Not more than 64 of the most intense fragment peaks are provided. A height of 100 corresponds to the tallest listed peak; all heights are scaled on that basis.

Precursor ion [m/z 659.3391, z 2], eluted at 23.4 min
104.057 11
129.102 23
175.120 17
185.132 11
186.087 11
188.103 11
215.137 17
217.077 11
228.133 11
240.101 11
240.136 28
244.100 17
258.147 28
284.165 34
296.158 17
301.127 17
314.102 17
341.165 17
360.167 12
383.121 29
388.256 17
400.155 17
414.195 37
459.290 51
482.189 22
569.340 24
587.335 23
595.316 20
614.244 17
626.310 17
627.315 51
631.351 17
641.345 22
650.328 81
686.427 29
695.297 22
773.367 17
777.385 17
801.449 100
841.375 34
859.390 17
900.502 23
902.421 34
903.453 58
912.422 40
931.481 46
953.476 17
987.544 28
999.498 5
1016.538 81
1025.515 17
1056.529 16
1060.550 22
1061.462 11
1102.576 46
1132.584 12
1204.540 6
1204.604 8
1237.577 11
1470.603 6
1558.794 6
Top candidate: QSDSVDVQALQK
Certainty: secure, 99%
Modifications: none
Molecular formula: C54H92N16O22
Theoretical neutral mass: 1316.6572 Da
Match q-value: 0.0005
Residues whose order the peaks leave open: V7-Q8, L10-K12
Marked peaks:
| m/z | ion |
|---|---|
| 388.26 | y3 |
| 459.29 | y4 |
| 686.43 | y6 |
| 801.45 | y7 |
| 900.50 | y8 |
| 987.54 | y9 |
| 1102.58 | y10 |
| 595.32 | y11^2 |
| 859.39 | b8 |
| 129.10 | y1-H2O |
| 258.15 | y2-NH3 |
| 314.10 | b3-NH3 |
| 614.24 | b6-H2O |
| 841.38 | b8-H2O |
| 912.42 | b9-H2O |
| 188.10 | a2 |
| 650.33 | parent-H2O^2 |

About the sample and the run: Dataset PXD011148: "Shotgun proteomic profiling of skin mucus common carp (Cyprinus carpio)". The analysed material came from Cyprinus carpio. Conditions of this sample: material: skin mucus; treatment: Ichthyophthirius multifiliis exposure by cohabitation; time: 1 day post-exposure; group: exposed 1 day. Digestion of the proteins employed trypsin. Spectra were acquired on TripleTOF 5600.